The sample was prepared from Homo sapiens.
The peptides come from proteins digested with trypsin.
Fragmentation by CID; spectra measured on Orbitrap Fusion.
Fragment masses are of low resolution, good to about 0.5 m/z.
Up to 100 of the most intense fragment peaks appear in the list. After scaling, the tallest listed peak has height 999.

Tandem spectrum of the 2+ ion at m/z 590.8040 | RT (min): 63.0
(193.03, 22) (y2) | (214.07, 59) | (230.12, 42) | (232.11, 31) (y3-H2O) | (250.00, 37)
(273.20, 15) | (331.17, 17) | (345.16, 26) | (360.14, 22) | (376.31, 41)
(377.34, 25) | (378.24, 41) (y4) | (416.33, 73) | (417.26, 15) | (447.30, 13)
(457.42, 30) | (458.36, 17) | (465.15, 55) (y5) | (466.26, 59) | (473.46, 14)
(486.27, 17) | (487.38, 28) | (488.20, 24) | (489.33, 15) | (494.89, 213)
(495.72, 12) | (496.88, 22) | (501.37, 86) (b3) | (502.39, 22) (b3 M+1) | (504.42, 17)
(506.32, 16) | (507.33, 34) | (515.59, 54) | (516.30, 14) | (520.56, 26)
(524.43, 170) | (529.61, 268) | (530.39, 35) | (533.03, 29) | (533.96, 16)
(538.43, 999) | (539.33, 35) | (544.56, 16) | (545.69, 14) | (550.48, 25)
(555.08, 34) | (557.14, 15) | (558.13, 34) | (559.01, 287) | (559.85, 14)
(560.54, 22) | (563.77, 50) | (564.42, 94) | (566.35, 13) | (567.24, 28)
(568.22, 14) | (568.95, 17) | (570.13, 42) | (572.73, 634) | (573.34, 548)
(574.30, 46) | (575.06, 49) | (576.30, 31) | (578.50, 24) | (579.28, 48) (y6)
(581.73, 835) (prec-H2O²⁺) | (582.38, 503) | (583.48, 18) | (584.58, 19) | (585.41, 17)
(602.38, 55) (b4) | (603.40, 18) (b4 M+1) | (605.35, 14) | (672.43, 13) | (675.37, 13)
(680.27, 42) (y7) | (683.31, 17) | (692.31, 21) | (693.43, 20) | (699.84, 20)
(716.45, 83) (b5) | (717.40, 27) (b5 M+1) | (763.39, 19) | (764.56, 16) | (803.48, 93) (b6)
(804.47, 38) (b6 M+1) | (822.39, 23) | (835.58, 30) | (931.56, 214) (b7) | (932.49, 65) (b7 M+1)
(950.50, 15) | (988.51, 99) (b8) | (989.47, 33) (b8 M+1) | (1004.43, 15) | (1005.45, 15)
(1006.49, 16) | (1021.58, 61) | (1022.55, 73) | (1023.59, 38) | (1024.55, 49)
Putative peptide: [TMT6plex]-TGLTNSQGSS
How sure: almost certain
Lower-ranked matches: n/a
Monoisotopic mass: 1179.5934 Da; Matched intensity: 25%; Protein's organism: Homo sapiens; Neutral mass: 1179.593 Da